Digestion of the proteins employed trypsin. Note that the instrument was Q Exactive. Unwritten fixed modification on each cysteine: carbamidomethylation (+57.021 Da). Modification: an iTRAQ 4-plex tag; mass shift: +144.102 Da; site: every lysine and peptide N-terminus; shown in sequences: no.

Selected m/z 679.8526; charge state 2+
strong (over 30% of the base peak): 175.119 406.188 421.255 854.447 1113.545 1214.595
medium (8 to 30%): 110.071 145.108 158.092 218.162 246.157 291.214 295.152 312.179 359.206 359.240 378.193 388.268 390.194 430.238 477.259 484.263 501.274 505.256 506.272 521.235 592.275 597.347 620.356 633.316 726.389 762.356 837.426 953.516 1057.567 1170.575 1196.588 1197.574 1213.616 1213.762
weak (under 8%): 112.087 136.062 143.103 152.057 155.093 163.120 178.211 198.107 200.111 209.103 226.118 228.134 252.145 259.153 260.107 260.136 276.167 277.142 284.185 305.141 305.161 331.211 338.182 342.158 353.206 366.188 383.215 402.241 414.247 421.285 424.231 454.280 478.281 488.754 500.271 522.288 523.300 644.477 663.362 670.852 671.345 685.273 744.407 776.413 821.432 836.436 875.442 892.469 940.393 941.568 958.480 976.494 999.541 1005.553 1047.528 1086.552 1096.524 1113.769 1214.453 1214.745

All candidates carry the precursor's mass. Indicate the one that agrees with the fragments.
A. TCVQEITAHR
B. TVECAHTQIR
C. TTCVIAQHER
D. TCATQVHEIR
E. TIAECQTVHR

Result: A, TCVQEITAHR.

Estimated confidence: 99%
Ion assignments:
  110.071 imm. H
  112.087 imm. R-NH3
  145.108 cleaved tag
  158.092 y1-NH3+
  175.119 y1+
  209.103 internal AH
  218.162 a1+
  228.134 internal VQ
  246.157 b1+
  260.107 internal CV
  295.152 y2-NH3+
  312.179 y2+
  366.188 y3-NH3+
  378.193 a2+
  383.215 y3+
  406.188 b2+
  477.259 y8++
  484.263 y4+
  505.256 b3+
  597.347 y5+
  633.316 b4+
  670.852 precursor-H2O++
  671.345 precursor-NH3++
  726.389 y6+
  762.356 b5+
  836.436 y7-H2O+
  837.426 y7-NH3+
  854.447 y7+
  875.442 b6+
  953.516 y8+
  958.480 b7-H2O+
  976.494 b7+
  1047.528 b8+
  1096.524 y9-NH3+
  1113.545 y9+